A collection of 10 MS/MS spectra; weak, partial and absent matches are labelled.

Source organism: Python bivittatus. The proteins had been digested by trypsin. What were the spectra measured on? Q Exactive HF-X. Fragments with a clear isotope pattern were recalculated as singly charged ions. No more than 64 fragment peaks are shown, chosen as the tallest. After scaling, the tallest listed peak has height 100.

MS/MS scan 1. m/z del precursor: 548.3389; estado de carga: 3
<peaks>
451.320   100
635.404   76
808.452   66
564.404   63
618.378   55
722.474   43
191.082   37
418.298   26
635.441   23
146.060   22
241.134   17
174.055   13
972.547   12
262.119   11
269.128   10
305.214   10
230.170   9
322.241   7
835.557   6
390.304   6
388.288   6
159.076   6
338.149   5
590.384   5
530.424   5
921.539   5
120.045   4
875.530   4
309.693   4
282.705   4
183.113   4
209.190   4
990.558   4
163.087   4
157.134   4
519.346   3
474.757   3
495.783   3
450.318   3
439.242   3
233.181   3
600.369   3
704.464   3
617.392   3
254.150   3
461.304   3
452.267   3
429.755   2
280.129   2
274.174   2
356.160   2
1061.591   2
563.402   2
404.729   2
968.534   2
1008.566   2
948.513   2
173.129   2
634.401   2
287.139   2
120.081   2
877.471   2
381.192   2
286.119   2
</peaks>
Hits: {"[TMTpro]-LEAW[Trp->Kynurenin]LSALK[TMTpro]": "90%"}
Fragment assignments: 451.32 y1 | 564.40 y2 | 282.71 y2^2 | 635.44 y3 | 722.47 y4 | 835.56 y5 | 418.30 b1 | 618.38 b3 | 808.45 b4 | 921.54 b5 | 1008.57 b6 | 704.46 y4-18 | 600.37 b3-18 | 990.56 b6-18 | 1061.59 b7-18 | 390.30 a1 | 519.35 a2 | 590.38 a3 | 159.08 int. SA | 262.12 int. AW[Trp->Kynurenin] | 305.21 cleaved tag

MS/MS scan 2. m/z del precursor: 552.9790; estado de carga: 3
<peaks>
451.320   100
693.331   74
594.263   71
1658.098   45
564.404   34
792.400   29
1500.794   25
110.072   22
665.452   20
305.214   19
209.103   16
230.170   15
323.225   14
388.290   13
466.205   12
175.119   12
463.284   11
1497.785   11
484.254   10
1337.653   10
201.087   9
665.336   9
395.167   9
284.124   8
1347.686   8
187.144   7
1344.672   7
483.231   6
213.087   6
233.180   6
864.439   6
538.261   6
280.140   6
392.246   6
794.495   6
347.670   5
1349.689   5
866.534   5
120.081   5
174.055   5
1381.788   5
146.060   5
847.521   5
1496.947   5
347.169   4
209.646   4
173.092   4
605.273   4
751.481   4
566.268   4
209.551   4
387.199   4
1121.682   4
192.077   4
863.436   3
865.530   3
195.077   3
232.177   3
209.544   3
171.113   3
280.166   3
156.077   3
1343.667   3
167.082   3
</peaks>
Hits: {"AHADAQVVAETLK[TMTpro]": "99%"}
Fragment assignments: 451.32 y1 | 564.40 y2 | 665.45 y3 | 794.50 y4 | 865.53 y5 | 209.10 b2 | 280.14 b3 | 395.17 b4 | 466.21 b5 | 594.26 b6 | 693.33 b7 | 347.17 b7^2 | 792.40 b8 | 863.44 b9 | 847.52 y5-18 | 538.26 b11-18^2 | 566.27 a6 | 665.34 a7 | 171.11 int. VA | 173.09 int. AE-28 | 201.09 int. AE | 110.07 H immonium | 305.21 cleaved tag

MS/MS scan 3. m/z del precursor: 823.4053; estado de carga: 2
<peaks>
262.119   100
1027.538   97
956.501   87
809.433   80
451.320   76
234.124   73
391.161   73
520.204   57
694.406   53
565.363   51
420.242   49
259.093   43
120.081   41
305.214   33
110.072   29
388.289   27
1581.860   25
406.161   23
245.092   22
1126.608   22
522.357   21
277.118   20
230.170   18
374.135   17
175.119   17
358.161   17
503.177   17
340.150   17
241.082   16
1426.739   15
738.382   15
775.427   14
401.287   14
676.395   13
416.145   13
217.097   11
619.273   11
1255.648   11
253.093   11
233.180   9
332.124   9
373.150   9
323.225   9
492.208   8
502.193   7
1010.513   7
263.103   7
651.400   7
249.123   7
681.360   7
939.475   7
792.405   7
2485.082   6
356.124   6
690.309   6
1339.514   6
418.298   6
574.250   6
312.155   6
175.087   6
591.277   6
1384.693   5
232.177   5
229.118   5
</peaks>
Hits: {"NFEEVAFDENK[TMTpro]": "99%"}
Fragment assignments: 451.32 y1 | 565.36 y2 | 694.41 y3 | 809.43 y4 | 956.50 y5 | 1027.54 y6 | 1126.61 y7 | 1255.65 y8 | 1384.69 y9 | 262.12 b2 | 391.16 b3 | 520.20 b4 | 619.27 b5 | 690.31 b6 | 676.40 y3-18 | 792.41 y4-17 | 939.48 y5-17 | 1010.51 y6-17 | 245.09 b2-17 | 373.15 b3-18 | 374.14 b3-17 | 502.19 b4-18 | 503.18 b4-17 | 234.12 a2 | 492.21 a4 | 591.28 a5 | 229.12 int. EV | 241.08 int. EE-18 | 249.12 int. FE-28 | 259.09 int. EE | 263.10 int. FD | 277.12 int. FE | 340.15 int. EEV-18 | 358.16 int. EEV | 406.16 int. FEE | 120.08 F immonium | 305.21 cleaved tag

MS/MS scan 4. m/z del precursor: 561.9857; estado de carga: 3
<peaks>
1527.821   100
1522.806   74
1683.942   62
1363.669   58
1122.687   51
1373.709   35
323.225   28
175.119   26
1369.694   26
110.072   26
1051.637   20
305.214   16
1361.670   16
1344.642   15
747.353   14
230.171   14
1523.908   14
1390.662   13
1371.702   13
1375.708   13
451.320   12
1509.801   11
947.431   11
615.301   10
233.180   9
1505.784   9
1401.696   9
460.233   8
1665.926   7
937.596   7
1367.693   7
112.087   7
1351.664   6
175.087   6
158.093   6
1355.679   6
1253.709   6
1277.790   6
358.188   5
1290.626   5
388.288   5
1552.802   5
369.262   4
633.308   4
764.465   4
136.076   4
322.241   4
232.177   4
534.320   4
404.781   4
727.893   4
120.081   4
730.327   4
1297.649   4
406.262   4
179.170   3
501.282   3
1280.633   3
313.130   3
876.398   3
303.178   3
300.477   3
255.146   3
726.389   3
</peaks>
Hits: {"[TMTpro]-K[TMTpro]AENW[Oxidation]QQR": "40%"}
Fragment assignments: 175.12 y1 | 303.18 y2 | 633.31 y4 | 747.35 y5 | 876.40 y6 | 947.43 y7 | 369.26 b1^2 | 404.78 b2^2 | 937.60 b3 | 1051.64 b4 | 1253.71 b5 | 158.09 y1-17 | 615.30 y4-18 | 730.33 y5-17 | 1683.94 p | 112.09 R-17 immonium | 305.21 cleaved tag

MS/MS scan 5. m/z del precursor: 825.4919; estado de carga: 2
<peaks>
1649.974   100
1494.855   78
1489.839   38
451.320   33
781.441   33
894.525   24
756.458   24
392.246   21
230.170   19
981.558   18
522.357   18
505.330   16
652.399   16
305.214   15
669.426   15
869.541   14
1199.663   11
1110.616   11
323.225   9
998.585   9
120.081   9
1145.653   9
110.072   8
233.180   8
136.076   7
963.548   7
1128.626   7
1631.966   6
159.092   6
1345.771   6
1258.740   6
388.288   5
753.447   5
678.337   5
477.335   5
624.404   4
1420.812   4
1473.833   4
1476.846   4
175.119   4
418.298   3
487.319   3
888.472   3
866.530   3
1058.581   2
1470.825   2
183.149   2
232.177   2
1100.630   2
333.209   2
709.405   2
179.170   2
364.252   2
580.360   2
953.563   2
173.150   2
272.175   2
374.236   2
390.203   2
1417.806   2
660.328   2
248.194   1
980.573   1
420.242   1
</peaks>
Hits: {"[TMTpro]-SLFELSFAK[TMTpro]": "99%"}
Fragment assignments: 451.32 y1 | 522.36 y2 | 669.43 y3 | 756.46 y4 | 869.54 y5 | 998.59 y6 | 1145.65 y7 | 1258.74 y8 | 392.25 b1 | 505.33 b2 | 652.40 b3 | 781.44 b4 | 894.53 b5 | 981.56 b6 | 1128.63 b7 | 1199.66 b8 | 980.57 y6-18 | 487.32 b2-18 | 963.55 b6-18 | 1110.62 b7-18 | 364.25 a1 | 477.34 a2 | 624.40 a3 | 753.45 a4 | 866.53 a5 | 953.56 a6 | 1100.63 a7 | 1649.97 p | 390.20 int. LFE | 120.08 F immonium | 305.21 cleaved tag

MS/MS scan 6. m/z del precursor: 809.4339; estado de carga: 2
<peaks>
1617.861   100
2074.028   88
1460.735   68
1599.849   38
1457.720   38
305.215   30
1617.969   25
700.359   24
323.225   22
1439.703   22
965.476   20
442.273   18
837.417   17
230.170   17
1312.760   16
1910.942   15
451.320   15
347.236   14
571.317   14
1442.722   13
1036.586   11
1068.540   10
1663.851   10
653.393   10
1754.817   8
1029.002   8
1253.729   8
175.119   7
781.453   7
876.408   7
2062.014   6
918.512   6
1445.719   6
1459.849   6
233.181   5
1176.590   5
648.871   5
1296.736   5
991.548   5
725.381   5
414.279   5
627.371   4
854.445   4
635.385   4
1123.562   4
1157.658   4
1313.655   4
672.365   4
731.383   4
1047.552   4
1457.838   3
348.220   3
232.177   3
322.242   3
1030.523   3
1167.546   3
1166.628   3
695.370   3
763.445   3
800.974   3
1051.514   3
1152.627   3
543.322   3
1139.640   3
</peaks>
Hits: {"[TMTpro]-HEEHQW[Oxidation]K[TMTpro]": "90%"}
Fragment assignments: 451.32 y1 | 653.39 y2 | 781.45 y3 | 918.51 y4 | 1047.55 y5 | 1176.59 y6 | 442.27 b1 | 571.32 b2 | 700.36 b3 | 837.42 b4 | 965.48 b5 | 1167.55 b6 | 635.39 y2-18 | 763.45 y3-18 | 1030.52 y5-17 | 414.28 a1 | 543.32 a2 | 672.37 a3 | 1617.86 p | 305.22 cleaved tag

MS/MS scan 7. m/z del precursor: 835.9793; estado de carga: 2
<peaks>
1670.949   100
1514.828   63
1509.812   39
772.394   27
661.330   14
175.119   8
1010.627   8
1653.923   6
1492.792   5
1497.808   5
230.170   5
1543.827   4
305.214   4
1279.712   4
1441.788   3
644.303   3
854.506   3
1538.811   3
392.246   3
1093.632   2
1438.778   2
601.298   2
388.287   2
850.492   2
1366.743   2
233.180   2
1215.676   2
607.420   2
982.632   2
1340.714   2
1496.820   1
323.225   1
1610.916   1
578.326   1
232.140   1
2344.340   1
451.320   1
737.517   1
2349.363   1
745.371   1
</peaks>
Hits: {"[TMTpro]-SWK[TMTpro]PPYER": "65%"}
Fragment assignments: 175.12 y1 | 661.33 y5 | 1093.63 y6 | 1279.71 y7 | 392.25 b1 | 578.33 b2 | 1010.63 b3 | 644.30 y5-17 | 982.63 a3 | 1670.95 p | 305.21 cleaved tag

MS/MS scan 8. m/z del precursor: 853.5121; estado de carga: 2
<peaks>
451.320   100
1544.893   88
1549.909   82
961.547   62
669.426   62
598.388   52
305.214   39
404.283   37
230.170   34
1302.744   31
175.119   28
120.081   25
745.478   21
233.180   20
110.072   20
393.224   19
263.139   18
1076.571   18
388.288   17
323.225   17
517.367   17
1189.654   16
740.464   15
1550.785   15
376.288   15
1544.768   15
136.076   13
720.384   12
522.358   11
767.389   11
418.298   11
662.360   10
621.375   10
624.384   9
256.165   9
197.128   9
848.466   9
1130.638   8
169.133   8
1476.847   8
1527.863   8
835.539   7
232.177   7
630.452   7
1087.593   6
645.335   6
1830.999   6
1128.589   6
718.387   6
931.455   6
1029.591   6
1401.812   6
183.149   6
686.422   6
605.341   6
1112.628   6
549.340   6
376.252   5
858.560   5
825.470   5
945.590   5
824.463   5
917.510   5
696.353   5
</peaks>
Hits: {"[TMTpro]-VLIDISVGPVSFR": "99%"}
Fragment assignments: 175.12 y1 | 605.34 y5 | 662.36 y6 | 848.47 y8 | 961.55 y9 | 1076.57 y10 | 1189.65 y11 | 1302.74 y12 | 404.28 b1 | 517.37 b2 | 630.45 b3 | 745.48 b4 | 858.56 b5 | 945.59 b6 | 645.34 y6-17 | 376.29 a1 | 120.08 F immonium | 305.21 cleaved tag

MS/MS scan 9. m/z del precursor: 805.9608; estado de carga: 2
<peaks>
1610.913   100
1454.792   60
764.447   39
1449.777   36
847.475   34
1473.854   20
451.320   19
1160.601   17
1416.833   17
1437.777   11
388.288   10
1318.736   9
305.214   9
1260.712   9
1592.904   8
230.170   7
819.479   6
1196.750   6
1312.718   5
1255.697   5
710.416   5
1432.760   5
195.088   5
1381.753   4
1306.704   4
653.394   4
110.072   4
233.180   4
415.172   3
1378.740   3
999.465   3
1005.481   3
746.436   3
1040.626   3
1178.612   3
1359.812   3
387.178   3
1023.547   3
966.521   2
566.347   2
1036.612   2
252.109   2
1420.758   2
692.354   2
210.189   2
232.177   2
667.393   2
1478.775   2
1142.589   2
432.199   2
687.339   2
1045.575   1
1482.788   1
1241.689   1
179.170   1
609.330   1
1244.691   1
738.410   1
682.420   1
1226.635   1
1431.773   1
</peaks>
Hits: {"HGGYK[TMTpro]PTDK[TMTpro]": "99%"}
Fragment assignments: 451.32 y1 | 566.35 y2 | 667.39 y3 | 764.45 y4 | 1196.75 y5 | 1359.81 y6 | 1416.83 y7 | 1473.85 y8 | 195.09 b2 | 252.11 b3 | 415.17 b4 | 847.48 b5 | 1045.58 b7 | 1160.60 b8 | 746.44 y4-18 | 1142.59 b8-18 | 387.18 a4 | 819.48 a5 | 1610.91 p | 653.39 int. GYK[TMTpro] | 710.42 int. GGYK[TMTpro] | 110.07 H immonium | 305.21 cleaved tag

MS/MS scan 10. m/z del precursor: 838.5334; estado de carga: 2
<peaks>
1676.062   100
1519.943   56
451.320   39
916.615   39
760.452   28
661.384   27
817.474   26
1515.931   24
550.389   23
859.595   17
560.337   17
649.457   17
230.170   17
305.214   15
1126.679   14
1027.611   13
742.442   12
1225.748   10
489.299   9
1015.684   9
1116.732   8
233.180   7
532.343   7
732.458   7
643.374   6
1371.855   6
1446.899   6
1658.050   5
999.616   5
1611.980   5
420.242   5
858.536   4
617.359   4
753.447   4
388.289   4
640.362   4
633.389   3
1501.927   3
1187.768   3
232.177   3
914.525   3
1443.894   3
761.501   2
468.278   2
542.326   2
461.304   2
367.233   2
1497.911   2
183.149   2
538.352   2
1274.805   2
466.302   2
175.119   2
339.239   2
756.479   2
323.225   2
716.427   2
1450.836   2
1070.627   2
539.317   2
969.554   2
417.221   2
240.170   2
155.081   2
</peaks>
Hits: {"[TMTpro]-PSATVGPIVVK[TMTpro]": "99%"}
Fragment assignments: 451.32 y1 | 550.39 y2 | 649.46 y3 | 859.60 y5 | 916.62 y6 | 1015.68 y7 | 1116.73 y8 | 1187.77 y9 | 1274.81 y10 | 489.30 b2 | 560.34 b3 | 661.38 b4 | 760.45 b5 | 817.47 b6 | 914.53 b7 | 1027.61 b8 | 1126.68 b9 | 1225.75 b10 | 542.33 b3-18 | 643.37 b4-18 | 742.44 b5-18 | 461.30 a2 | 532.34 a3 | 633.39 a4 | 732.46 a5 | 999.62 a8 | 1676.06 p | 155.08 int. GP | 367.23 int. VGPI | 305.21 cleaved tag